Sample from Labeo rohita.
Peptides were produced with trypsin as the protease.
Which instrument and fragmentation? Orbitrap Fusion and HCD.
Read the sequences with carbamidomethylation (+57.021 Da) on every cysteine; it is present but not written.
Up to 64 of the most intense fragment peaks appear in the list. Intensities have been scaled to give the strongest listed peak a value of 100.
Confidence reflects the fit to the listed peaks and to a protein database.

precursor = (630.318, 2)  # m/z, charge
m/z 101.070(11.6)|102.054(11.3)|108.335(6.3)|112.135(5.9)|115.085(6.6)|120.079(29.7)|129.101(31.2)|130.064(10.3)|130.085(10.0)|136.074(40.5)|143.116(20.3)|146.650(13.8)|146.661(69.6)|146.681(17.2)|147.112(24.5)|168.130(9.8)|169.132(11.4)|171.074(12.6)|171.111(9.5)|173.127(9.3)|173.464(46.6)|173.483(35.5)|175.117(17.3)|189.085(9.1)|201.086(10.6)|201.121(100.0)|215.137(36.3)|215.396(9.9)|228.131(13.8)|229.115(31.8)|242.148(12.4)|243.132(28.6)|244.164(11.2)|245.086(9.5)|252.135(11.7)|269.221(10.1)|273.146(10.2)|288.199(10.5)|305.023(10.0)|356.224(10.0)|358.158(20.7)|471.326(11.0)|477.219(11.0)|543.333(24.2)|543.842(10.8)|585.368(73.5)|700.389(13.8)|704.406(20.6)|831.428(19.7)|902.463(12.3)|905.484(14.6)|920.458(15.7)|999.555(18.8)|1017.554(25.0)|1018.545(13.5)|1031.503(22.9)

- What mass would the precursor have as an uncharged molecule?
  Take the m/z, subtract 1.00728, multiply what remains by 2, and you get 1258.621 Da.

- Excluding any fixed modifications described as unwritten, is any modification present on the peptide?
  None.

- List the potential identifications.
  DIEAMDPSILR (99%)

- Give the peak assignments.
  102.05 [Imm-E], 175.12 [y1], 201.12 [a2], 229.12 [b2], 288.20 [y2], 358.16 [b3], 585.37 [y5], 700.39 [y6], 831.43 [y7], 902.46 [y8], 1031.50 [y9]

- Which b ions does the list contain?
  b2 and b3.